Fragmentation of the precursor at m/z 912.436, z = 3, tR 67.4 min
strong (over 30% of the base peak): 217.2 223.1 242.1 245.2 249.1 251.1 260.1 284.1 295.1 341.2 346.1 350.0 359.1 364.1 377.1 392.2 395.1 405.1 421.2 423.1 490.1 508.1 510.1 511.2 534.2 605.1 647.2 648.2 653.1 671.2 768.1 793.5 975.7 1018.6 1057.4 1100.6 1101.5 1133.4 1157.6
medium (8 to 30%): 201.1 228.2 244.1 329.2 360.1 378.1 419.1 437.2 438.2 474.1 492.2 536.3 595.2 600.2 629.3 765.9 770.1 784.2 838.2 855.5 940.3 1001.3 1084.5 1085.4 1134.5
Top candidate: GDSYISYADYAIAVLDELEHPEHK
How sure: 90%
Mods: none
Molecular formula: C123H179N29O42
Monoisotopic mass: 2734.2762 Da
Matched intensity: 30%
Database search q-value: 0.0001
Protein match: Uncharacterized protein YwnB (ywnB, P71037)
Residues: 179-202
Protein's organism: Bacillus subtilis
Peak annotations: 260.1 = b_3 | 284.1 = y_2 | 405.1 = b_4-18 | 423.1 = b_4 | 492.2 = y_4-18 | 510.1 = y_4 | 536.3 = b_5 | 595.2 = a_6 | 629.3 = y_5-18 | 647.2 = y_5 | 940.3 = y_16(2+) | 975.7 = y_17(2+) | 1001.3 = y_8-17 | 1018.6 = y_8 | 1057.4 = y_18(2+) | 1100.6 = y_19(2+) | 1133.4 = y_9 | 1134.5 = y_9 isotope

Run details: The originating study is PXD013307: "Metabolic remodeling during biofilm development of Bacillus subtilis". Species sampled: Bacillus subtilis subsp. subtilis NCIB 3610 = ATCC 6051 = DSM 10. Sample details: strain: NCIB 3610; material: pellicle biofilm cells; time: 32 h. Cleavage enzyme: trypsin. Fragment ions were generated by HCD. Expect fragment mass errors of up to 0.5 m/z.